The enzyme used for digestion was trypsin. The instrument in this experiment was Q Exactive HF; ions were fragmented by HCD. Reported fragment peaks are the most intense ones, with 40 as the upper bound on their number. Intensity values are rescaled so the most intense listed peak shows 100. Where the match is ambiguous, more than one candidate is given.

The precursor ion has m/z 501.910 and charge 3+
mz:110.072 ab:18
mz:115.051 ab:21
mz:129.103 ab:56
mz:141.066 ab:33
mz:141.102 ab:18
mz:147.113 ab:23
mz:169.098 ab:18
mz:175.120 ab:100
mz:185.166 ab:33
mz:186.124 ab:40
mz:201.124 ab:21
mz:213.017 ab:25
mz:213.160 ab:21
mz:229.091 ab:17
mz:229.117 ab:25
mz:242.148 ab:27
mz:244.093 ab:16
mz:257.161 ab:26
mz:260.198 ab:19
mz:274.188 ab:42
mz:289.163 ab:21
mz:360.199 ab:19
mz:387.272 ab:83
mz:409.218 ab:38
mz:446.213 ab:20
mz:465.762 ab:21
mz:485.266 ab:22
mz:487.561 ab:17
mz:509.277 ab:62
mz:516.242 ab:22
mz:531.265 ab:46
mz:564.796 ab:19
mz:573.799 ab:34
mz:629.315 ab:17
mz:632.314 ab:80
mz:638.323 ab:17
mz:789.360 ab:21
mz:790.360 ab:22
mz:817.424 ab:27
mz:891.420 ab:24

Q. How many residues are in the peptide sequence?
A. Number of residues: 15.

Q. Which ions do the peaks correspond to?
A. y1 = 175.120, y3 = 289.163, y4 = 360.199, y6 = 531.265, y7 = 632.314, y8 = 817.424, y8(2+) = 409.218, y9(2+) = 465.762, y10(2+) = 509.277, y11(2+) = 573.799, y12(2+) = 638.323, b2 = 115.051, b3 = 229.091, y11-18(2+) = 564.796, y12-18(2+) = 629.315, SL internal = 201.124, NE internal = 244.093

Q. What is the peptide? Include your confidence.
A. GGNEESLK[+57.0215]TGNAGGR (prob. 0.90)

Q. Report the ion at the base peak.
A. The ion at m/z 175.120 is y1, corresponding to the last residue (R), charge 1+.